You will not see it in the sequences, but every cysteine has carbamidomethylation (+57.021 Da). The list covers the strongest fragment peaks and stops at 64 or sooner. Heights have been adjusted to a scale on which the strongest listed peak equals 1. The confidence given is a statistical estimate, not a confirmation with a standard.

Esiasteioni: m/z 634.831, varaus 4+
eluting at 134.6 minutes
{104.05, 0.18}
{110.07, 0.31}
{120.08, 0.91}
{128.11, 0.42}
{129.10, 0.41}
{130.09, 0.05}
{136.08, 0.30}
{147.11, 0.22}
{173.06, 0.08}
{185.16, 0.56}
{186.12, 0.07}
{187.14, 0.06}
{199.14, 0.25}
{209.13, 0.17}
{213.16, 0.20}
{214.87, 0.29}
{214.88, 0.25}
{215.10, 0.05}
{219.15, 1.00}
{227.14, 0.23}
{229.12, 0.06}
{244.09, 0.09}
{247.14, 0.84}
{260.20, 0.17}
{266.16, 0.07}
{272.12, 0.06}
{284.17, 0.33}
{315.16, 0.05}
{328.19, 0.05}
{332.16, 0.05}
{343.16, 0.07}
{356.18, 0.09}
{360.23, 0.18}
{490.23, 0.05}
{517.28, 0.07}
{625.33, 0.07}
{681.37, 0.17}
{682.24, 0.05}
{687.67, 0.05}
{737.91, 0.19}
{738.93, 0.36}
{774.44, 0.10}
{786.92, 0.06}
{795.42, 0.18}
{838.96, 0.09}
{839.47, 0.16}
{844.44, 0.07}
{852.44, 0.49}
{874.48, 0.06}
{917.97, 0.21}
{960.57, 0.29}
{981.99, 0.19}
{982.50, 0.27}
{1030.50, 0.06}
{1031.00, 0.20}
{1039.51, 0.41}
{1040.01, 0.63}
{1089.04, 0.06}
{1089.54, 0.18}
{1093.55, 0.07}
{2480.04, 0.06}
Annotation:
147.11	y1 +K
284.17	y2 +H
681.37	y11++
737.91	y12++ +L
795.42	y13++ +D
852.44	y14++ +N
917.97	y15++ +M
981.99	y17++ +GA
1039.51	y18++ +D
1089.04	y19++ +V
247.14	b2 +FV
360.23	b3 +I
129.10	y1-H2O
130.09	y1-NH3
266.16	y2-H2O
1030.50	y18-H2O++
1031.00	y18-NH3++
219.15	a2
173.06	DG internal
185.16	VI-CO internal
213.16	VI internal
215.10	VD internal
229.12	DL internal
244.09	DGA internal
272.12	VDG internal
328.19	IVD internal
343.16	NDL internal
104.05	imm. M
110.07	imm. H
120.08	imm. F
136.08	imm. Y
982.50	y17++ 13C
1040.01	y18++ 13C
Interpretation: FVIVDGAMNDLIRPSLYNAYHK (prob. 99%)
PTMs: none; Chemical formula: C116H178N30O32S; Monoisotopic mass: 2535.2944 Da; Bond coverage: 11 of 21; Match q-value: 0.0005; Observed mass: 2535.295 Da; Order not fixed by the main ion series: F1-V2, G6-A7, I12-Y20

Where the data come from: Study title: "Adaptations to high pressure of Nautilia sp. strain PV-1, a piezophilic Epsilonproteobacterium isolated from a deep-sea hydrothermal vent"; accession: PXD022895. Taxonomy: Nautilia sp. PV-1. Cells lysed in Laemmli buffer with sonication and urea, SDS-PAGE gel bands trypsin-digested, peptides desalted on a precolumn and separated on a 75 µm nano column; label-free spectral counting on Q Exactive HF with nanoelectrospray. Experimental condition: strain: PV-1; material: cells; genome: NZ_CP026530. Protease: trypsin. Analysis was carried out on Q Exactive HF.